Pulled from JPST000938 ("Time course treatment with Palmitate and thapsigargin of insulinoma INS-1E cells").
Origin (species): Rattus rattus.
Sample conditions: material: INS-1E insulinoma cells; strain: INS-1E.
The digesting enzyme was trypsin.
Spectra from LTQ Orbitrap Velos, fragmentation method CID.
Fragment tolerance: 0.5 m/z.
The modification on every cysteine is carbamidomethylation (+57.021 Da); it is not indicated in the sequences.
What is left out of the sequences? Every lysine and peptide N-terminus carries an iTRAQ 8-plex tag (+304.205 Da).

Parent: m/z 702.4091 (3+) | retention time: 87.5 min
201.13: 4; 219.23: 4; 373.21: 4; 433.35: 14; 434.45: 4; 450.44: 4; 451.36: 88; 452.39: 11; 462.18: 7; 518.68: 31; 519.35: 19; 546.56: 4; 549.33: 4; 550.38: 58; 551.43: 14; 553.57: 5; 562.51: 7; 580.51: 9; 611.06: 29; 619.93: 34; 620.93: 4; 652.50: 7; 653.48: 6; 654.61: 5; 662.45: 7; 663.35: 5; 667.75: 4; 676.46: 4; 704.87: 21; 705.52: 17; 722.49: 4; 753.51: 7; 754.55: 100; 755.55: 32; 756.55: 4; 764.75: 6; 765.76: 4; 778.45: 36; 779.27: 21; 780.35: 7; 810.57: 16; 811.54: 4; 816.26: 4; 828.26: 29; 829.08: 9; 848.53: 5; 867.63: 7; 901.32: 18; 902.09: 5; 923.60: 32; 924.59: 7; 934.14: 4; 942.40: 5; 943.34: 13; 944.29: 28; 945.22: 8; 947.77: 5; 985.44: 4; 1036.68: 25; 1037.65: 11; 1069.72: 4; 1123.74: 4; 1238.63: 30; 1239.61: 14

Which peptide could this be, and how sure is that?
QFTELLSDIGFVK
Est. probability: 0.99
Close rivals: nothing close

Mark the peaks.
433.35,b1
434.45,b1 13C
451.36,y1
452.39,y1 13C
518.68,b6^2
550.38,y2
551.43,y2 13C
553.57,b7-H2O^2
580.51,b2
611.06,b8-H2O^2
619.93,b8^2
676.46,b9^2
704.87,b10^2
754.55,y4
755.55,y4 13C
778.45,b11^2
810.57,b4
811.54,b4 13C
828.26,b12^2 or y12-H2O^2
867.63,y5
923.60,b5
924.59,b5 13C
1036.68,b6
1037.65,b6 13C
1069.72,y7
1123.74,b7
1238.63,b8
1239.61,b8 13C